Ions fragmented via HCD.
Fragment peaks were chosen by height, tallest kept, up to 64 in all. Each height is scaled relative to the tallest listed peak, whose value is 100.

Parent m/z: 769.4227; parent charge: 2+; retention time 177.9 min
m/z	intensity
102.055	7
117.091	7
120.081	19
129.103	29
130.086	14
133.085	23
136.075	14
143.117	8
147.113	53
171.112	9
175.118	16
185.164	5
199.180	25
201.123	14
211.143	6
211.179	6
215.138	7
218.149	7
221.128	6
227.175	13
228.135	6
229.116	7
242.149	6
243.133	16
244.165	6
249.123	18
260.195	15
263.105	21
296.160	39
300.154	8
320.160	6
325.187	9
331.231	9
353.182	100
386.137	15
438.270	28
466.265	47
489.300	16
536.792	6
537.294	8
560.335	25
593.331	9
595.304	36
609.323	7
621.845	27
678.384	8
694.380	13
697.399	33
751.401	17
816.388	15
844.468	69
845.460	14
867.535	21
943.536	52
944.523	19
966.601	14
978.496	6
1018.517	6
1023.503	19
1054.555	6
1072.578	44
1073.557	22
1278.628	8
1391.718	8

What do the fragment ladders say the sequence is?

Precursor m/z = 769.4227, charge = 2+, neutral mass = 1536.831 Da.

From a start of water plus a proton (19.018), the y ions read from the C-terminal end:
y1 147.113: +128.095 = K
y2 260.195: +113.082 = L/I
y3 331.231: +71.036 = A
y5 489.300: +158.069 = perhaps A + S, or G + T (order unknown)
y6 560.335: +71.035 = A
y7 697.399: +137.064 = H
y8 844.468: +147.069 = F
y9 943.536: +99.068 = V
y10 1072.578: +129.042 = E
Delta mass, final y ion to intact peptide (MH+): 465.26 = an unresolved gap

The b-ion series, read from the N-terminus, with a start of 1.007 (one proton):
b ion 296.160: +295.153 = an unresolved gap
b ion 353.182: +57.022 = G
b ion 466.265: +113.083 = L/I
b ion 595.304: +129.039 = E
b ion 694.380: +99.076 = V
b ion 978.496: +284.116 = perhaps F + H (order unknown)
b ion 1278.628: +300.132 = perhaps H + Y, or N + W (order unknown)
b ion 1391.718: +113.090 = L/I
The last b ion falls 128.11 short of MH+ minus water, which corresponds to K

From these steps alone: [295.153]GLEVFHA[158.069]ALK. Mass does not tell L from I, so L stands for either.

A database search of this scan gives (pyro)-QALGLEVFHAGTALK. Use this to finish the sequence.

295.153: (pyro)-QAL, 295.153 by calculation
158.069: GT, 158.069 by calculation
Calculated mass 1536.830 Da; observed 1536.831 Da.

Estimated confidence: very strong, 99%
Labelled peaks:
- 102.055: E immonium
- 120.081: F immonium
- 129.103: y1-H2O
- 130.086: y1-NH3
- 143.117: internal-LG-CO
- 147.113: y1
- 171.112: internal-LG
- 201.123: internal-EV-CO
- 215.138: internal-LE-CO
- 229.116: internal-EV
- 242.149: internal-ALG
- 243.133: internal-LE
- 260.195: y2
- 296.160: b3
- 300.154: internal-GLE
- 325.187: a4
- 331.231: y3
- 353.182: b4
- 438.270: a5
- 466.265: b5
- 489.300: y5
- 536.792: y10++
- 537.294: y10++ isotope
- 560.335: y6
- 593.331: y11++
- 595.304: b6
- 621.845: y12++
- 678.384: y13++
- 694.380: b7
- 697.399: y7
- 844.468: y8
- 943.536: y9
- 978.496: b9
- 1054.555: y10-H2O
- 1072.578: y10
- 1278.628: b13
- 1391.718: b14